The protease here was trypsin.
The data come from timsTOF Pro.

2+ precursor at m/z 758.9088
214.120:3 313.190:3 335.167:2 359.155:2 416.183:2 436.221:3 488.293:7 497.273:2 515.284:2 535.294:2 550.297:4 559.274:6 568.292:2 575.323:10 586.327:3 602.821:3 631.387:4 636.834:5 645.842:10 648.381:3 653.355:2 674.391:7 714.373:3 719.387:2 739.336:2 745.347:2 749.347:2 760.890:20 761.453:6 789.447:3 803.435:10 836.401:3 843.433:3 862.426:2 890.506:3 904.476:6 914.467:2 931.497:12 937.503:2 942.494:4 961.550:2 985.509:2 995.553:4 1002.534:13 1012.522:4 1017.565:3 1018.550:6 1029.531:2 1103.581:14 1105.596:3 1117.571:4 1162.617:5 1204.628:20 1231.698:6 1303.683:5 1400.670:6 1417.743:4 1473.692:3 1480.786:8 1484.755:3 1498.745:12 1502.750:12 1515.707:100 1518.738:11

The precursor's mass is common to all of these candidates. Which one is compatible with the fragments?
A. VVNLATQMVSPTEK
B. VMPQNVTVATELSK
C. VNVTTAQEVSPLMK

Final answer: C, VNVTTAQEVSPLMK. Matched b and y ions by option: 4 for A, 1 for B and 19 for C.

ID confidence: confident
Peak assignments:
| m/z | ion |
|---|---|
| 1204.628 | y11 |
| 1103.581 | y10 |
| 1002.534 | y9 |
| 931.497 | y8 |
| 575.323 | y5 |
| 803.435 | y7 |
| 488.293 | y4 |
| 674.391 | y6 |
| 1303.683 | y12 |
| 942.494 | b9 |
| 1417.743 | y13 |
| 214.120 | b2 |
| 313.190 | b3 |
| 714.373 | b7 |
| 602.821 | y11^2 |
| 843.433 | b8 |
| 586.327 | b6 |
| 914.467 | y8-NH3 |
| 515.284 | b5 |
| 497.273 | b5-H2O |
| 1029.531 | b10 |
| 985.509 | y9-NH3 |